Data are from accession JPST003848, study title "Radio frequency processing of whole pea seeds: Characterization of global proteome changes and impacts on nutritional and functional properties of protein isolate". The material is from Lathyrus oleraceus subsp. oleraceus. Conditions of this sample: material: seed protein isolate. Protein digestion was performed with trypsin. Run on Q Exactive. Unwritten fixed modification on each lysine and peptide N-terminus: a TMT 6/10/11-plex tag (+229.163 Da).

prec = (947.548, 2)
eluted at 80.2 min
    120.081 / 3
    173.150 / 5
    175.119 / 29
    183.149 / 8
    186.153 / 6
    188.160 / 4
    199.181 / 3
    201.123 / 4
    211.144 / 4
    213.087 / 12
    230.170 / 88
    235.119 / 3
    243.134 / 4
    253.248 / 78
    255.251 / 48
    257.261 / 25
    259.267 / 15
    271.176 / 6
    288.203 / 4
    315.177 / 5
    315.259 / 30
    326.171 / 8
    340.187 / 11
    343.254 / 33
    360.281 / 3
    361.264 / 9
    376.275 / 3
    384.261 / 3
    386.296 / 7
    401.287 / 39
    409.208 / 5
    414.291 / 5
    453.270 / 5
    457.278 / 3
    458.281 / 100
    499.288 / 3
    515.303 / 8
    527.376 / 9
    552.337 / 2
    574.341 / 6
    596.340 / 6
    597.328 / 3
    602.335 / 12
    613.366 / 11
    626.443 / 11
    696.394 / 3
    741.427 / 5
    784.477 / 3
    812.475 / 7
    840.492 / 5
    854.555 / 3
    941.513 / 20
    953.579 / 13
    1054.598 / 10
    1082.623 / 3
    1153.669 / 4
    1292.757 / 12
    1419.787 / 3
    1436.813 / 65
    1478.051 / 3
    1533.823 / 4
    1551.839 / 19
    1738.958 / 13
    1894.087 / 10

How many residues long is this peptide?
15 residues long.

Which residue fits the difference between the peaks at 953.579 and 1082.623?
A difference of 129.044 is observed; it matches glutamate (E), residue mass 129.043.

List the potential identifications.
IN(+0.98)GSPIELVQPDILR - very high, 99%

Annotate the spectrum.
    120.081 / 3 [?]
    173.150 / 5 [?]
    175.119 / 29 [y1]
    183.149 / 8 [int(PI-CO)]
    186.153 / 6 [?]
    188.160 / 4 [?]
    199.181 / 3 [?]
    201.123 / 4 [?]
    211.144 / 4 [int(PI)]
    213.087 / 12 [int(PD)]
    230.170 / 88 [tag ion]
    235.119 / 3 [?]
    243.134 / 4 [int(IE)]
    253.248 / 78 [?]
    255.251 / 48 [?]
    257.261 / 25 [?]
    259.267 / 15 [?]
    271.176 / 6 [y2-NH3]
    288.203 / 4 [y2]
    315.177 / 5 [?]
    315.259 / 30 [a1]
    326.171 / 8 [int(PDI)]
    340.187 / 11 [int(PIE)]
    343.254 / 33 [b1]
    360.281 / 3 [?]
    361.264 / 9 [?]
    376.275 / 3 [?]
    384.261 / 3 [y3-NH3]
    386.296 / 7 [?]
    401.287 / 39 [y3]
    409.208 / 5 [?]
    414.291 / 5 [?]
    453.270 / 5 [int(PIEL)]
    457.278 / 3 [?]
    458.281 / 100 [b2]
    499.288 / 3 [y4-NH3]
    515.303 / 8 [b3]
    527.376 / 9 [?]
    552.337 / 2 [int(PIELV)]
    574.341 / 6 [a4]
    596.340 / 6 [y5-NH3]
    597.328 / 3 [?]
    602.335 / 12 [b4]
    613.366 / 11 [y5]
    626.443 / 11 [?]
    696.394 / 3 [?]
    741.427 / 5 [y6]
    784.477 / 3 [a6]
    812.475 / 7 [b6]
    840.492 / 5 [y7]
    854.555 / 3 [?]
    941.513 / 20 [b7]
    953.579 / 13 [y8]
    1054.598 / 10 [b8]
    1082.623 / 3 [y9]
    1153.669 / 4 [b9]
    1292.757 / 12 [y11]
    1419.787 / 3 [y13-NH3]
    1436.813 / 65 [y13]
    1478.051 / 3 [?]
    1533.823 / 4 [y14-H2O]
    1551.839 / 19 [y14]
    1738.958 / 13 [?]
    1894.087 / 10 [precursor]

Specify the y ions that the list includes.
y1, y2, y3, y5, y6, y7, y8, y9, y11, y13 and y14.

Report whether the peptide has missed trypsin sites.
None were missed.